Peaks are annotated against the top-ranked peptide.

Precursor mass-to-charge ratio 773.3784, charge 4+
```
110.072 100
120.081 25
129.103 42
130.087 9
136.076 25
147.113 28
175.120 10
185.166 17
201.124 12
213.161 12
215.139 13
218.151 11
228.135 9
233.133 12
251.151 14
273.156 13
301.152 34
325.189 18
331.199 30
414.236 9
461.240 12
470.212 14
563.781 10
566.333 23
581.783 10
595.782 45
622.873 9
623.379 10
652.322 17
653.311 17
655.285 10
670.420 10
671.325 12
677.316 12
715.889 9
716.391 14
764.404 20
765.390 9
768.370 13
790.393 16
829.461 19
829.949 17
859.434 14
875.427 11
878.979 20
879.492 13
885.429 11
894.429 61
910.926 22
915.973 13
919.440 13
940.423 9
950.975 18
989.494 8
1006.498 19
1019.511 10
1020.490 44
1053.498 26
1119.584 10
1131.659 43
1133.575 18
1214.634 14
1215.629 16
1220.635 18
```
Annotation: y(1)+ at 147.11 | y(2)+ at 218.15 | y(4)+ at 461.24 | y(6)+ at 677.32 | y(7)+ at 790.39 | y(8)+ at 919.44 | y(9)+ at 1020.49 | y(10)+ at 1133.58 | y(16)++ at 894.43 | y(17)++ at 950.98 | y(18)++ at 1019.51 | b(8)+ at 940.42 | b(9)+ at 1053.50 | b(10)++ at 595.78 | b(11)++ at 652.32 | b(16)++ at 910.93 | b(17)+++ at 653.31 | y(1)-H2O+ at 129.10 | y(1)-NH3+ at 130.09 | y(2)-NH3+ at 201.12 | y(16)-H2O++ at 885.43 | b(9)-CH4SO+ at 989.49 | LT internal at 215.14 | LH internal at 251.15 | PSFDAH internal at 655.29 | imm(H) at 110.07 | imm(F) at 120.08 | imm(Y) at 136.08
Peptide call: KM[+15.9949]DEYVASLHLPSFDAHLTELTDDQAK
Probability: 99%
Chemical formula: C135H208N34O47S
Calculated monoisotopic mass: 3089.4652 Da
Precursor mass error: +6.2 ppm
Matched intensity: 54%
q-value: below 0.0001
Observed mass: 3089.484 Da
Order not shown by the fragments: K1-S8, P12-A16, T22-D23, D24-Q25

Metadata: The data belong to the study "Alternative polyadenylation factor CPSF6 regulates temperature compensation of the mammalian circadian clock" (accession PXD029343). Origin (species): Homo sapiens. Sample conditions: strain: U-2 OS; material: cells. The digesting enzyme was trypsin. The peptide ions were fragmented by HCD; the mass spectrometer was Q Exactive HF.